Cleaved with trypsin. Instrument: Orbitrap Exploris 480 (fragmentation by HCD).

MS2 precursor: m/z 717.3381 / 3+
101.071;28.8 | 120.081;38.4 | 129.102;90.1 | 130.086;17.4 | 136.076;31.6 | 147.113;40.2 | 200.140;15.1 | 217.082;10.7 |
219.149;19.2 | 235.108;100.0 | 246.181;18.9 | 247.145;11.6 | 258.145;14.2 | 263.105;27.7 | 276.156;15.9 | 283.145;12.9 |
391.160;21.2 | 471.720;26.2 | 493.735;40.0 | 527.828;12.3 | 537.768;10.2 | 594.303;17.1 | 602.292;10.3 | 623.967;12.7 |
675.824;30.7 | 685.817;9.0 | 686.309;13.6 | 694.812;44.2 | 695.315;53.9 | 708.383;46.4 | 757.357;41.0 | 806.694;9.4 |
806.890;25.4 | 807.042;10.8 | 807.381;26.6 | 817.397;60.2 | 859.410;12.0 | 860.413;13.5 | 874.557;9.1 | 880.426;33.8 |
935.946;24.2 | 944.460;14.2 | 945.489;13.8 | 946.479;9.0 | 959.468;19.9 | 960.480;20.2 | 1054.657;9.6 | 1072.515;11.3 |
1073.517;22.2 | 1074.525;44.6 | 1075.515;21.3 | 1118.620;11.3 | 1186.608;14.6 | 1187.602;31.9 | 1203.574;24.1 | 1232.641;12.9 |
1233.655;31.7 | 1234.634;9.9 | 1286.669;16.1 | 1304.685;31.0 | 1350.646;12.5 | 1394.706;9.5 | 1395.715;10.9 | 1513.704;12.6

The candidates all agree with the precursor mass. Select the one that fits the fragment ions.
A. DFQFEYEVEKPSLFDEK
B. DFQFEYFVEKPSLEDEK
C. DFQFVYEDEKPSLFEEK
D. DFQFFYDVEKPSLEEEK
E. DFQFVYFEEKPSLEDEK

E, namely DFQFVYFEEKPSLEDEK.

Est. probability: 99%
Peak identities: 147.113 y1 | 276.156 y2 | 817.397 y7 | 945.489 y8 | 1074.525 y9 | 537.768 y9(2+) | 1203.574 y10 | 602.292 y10(2+) | 1350.646 y11 | 675.824 y11(2+) | 1513.704 y12 | 757.357 y12(2+) | 806.890 y13(2+) | 944.460 y15(2+) | 263.105 b2 | 391.160 b3 | 880.426 b14(2+) | 129.102 y1-18 | 130.086 y1-17 | 258.145 y2-18 | 935.946 y15-17(2+) | 807.381 b13-17(2+) | 235.108 a2 | 219.149 int FV-28 | 247.145 int FV | 101.071 Q immonium | 120.081 F immonium | 136.076 Y immonium